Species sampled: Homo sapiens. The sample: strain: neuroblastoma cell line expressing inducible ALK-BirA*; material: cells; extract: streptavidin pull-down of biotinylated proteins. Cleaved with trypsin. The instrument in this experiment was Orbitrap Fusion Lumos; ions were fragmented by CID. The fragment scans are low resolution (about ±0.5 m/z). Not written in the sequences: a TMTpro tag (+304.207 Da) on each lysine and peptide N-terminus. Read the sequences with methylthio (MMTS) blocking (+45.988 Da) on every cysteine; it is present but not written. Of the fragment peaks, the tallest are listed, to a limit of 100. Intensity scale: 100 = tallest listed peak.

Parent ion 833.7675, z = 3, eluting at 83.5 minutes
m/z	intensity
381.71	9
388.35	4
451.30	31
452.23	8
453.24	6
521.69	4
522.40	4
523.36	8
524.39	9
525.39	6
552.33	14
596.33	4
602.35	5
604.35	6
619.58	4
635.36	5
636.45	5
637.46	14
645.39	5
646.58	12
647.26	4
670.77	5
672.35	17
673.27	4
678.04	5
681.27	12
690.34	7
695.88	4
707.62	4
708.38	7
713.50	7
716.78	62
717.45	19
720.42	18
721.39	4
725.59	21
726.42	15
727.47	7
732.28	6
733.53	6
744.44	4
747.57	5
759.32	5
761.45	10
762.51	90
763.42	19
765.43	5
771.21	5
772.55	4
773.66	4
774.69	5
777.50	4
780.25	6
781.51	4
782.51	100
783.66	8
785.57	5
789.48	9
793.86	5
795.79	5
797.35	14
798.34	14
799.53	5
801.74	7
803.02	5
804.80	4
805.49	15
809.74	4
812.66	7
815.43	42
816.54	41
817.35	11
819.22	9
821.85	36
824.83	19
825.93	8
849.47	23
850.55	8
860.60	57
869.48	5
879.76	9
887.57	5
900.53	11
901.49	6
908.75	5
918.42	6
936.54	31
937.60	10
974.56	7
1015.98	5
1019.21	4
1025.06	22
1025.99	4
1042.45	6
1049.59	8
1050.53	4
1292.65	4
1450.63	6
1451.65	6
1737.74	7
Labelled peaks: 381.71 y4²⁺, 451.30 y1, 452.23 y1+i, 552.33 y2, 604.35 y9²⁺, 646.58 b8²⁺ or y10-NH3²⁺, 681.27 b9-H2O²⁺, 690.34 b9²⁺, 716.78 b10-H2O²⁺, 720.42 y11-H2O²⁺, 744.44 y4-H2O, 762.51 y4, 763.42 y4+i, 765.43 b4, 782.51 b11²⁺, 849.47 y5, 850.55 y5+i, 860.60 b13-H2O²⁺, 869.48 b13²⁺, 936.54 y6, 937.60 y6+i, 974.56 b15²⁺, 1015.98 b16-H2O²⁺, 1025.06 b16²⁺ or y16-H2O²⁺, 1042.45 b6, 1049.59 y7, 1050.53 y7+i, 1292.65 b8, 1450.63 b10, 1451.65 b10+i, 1737.74 b13
Peptide matches:
#1 QQGFNYCTSAISSPLTK (high)
Mods: only the fixed ones
Chemical formula: C97[13C]14H177N23[15N]4O33S2
Error: +0.5 ppm
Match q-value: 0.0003
Protein's organism: Homo sapiens
Precursor neutral mass: 2498.281 Da